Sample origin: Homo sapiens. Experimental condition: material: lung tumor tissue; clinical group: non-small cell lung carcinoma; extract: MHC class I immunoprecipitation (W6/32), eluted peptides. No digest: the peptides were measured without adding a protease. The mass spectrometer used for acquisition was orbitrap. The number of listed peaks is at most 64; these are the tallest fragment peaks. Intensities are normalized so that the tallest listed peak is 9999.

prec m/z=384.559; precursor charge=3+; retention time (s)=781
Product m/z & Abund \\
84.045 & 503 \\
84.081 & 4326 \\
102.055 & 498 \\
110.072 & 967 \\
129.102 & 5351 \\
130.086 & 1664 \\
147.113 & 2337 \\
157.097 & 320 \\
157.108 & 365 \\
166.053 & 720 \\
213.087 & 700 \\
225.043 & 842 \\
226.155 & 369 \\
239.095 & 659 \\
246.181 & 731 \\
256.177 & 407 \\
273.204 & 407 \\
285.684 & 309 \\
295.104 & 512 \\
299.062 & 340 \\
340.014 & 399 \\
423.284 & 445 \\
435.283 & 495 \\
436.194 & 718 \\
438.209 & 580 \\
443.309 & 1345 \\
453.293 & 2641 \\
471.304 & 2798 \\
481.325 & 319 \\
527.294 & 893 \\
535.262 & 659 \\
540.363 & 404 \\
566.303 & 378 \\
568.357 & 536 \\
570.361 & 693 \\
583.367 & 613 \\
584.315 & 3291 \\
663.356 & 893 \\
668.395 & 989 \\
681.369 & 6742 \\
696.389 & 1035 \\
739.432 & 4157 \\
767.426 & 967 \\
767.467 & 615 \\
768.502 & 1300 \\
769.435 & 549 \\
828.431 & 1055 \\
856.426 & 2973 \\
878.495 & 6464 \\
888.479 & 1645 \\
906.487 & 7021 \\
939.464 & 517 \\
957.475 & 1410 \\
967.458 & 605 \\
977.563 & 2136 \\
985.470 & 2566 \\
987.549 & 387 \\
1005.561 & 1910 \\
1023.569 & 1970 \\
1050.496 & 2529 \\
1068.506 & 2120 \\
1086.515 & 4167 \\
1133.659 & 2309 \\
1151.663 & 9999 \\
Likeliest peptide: RVKSPGSGHVK [firm]
Chemical formula: C49H86N18O14
Calculated monoisotopic mass: 1150.6571 Da
Source protein: Tripartite motif-containing protein 2 (TRIM2, Q9C040)
Protein positions: 437-447
Species: Homo sapiens
Residues whose order the peaks leave open: R1-V2, K3-S4, S7-G8
What each peak is: 84.08 is imm(K-NH3), 110.07 is imm(H), 129.10 is y1-H2O+, 130.09 is y1-NH3+, 147.11 is y1+, 246.18 is y2+, 256.18 is b2+, 436.19 is internal PGSGH, 443.31 is a4+, 453.29 is b4-H2O+, 471.30 is b4+, 527.29 is y5+, 535.26 is internal PGSGHV, 540.36 is a5+, 566.30 is y6-H2O+, 568.36 is b5+, 584.32 is y6+, 663.36 is y7-H2O+, 681.37 is y7+, 769.44 is b8+, 878.50 is a9+, 888.48 is b9-H2O+, 906.49 is b9+, 977.56 is y10-H2O+, 987.55 is b10-H2O+, 1005.56 is b10+, 1151.66 is parent+